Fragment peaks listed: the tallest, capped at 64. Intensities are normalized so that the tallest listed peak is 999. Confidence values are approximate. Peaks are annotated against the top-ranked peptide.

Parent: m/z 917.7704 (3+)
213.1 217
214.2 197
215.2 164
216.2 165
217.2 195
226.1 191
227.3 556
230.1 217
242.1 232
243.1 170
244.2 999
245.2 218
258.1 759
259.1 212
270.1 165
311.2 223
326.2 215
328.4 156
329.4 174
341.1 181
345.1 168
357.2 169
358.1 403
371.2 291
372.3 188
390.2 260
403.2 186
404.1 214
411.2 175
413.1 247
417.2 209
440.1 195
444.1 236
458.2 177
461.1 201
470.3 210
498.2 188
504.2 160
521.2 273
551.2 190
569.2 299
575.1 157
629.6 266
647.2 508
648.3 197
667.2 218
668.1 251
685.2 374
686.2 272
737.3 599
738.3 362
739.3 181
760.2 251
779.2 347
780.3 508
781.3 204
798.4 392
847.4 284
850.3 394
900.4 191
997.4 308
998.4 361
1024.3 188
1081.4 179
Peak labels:
242.1 → b2
244.2 → y2
341.1 → y3-NH3
358.1 → y3
440.1 → b4-NH3
504.2 → y4-NH3
521.2 → y4
569.2 → b5-NH3
685.2 → b6
737.3 → y6
738.3 → y6 isotope
798.4 → b7
850.3 → y7
997.4 → y8
Candidate: QLSQEVIPEYAADYM[+15.9949]FITDYNPK [almost certain, 99%]
Modified residues: oxidation on M15; Elemental formula: C125H183N27O41S; Theoretical neutral mass: 2750.2785 Da; Precursor error: +3.9 ppm; Explained intensity: 30%; Species: Bacillus subtilis; Residues whose order the peaks leave open: Q1-L2, S3-V6, P8-M15, T18-D19, P22-K23

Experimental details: organism=Bacillus subtilis subsp. subtilis NCIB 3610 = ATCC 6051 = DSM 10. The protein sample was treated with trypsin for digestion. Fragmentation was carried out by HCD. Fragment masses are of low resolution, good to about 0.5 m/z.